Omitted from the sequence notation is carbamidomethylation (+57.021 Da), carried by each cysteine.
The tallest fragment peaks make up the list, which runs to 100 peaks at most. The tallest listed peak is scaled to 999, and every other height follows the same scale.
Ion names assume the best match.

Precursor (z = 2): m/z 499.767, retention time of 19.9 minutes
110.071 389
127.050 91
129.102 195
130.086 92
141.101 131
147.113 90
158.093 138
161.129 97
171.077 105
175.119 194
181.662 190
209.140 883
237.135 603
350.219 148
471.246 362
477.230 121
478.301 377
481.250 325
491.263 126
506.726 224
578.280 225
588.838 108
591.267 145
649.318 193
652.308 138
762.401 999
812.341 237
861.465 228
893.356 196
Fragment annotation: 147.113 is y1 +K | 477.230 is y5 | 578.280 is y6 +T | 649.318 is y7 +A | 762.401 is y8 +I | 861.465 is y9 +V | 237.135 is b2 +HV | 350.219 is b3 +I | 129.102 is y1-H2O | 130.086 is y1-NH3 | 209.140 is a2 | 110.071 is Imm-H
Match: HVIATSGADK
Conf.: confident
Other possibilities: n/a
Mods: none; Monoisotopic mass: 997.5193 Da; Cleavages seen: 6 of 9; Order taken from the database: S6-D9

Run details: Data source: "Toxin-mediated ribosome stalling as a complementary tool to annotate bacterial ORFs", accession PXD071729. The sample comes from Mycobacterium tuberculosis H37Rv. Protein cleavage by trypsin. Acquisition instrument: Orbitrap Eclipse.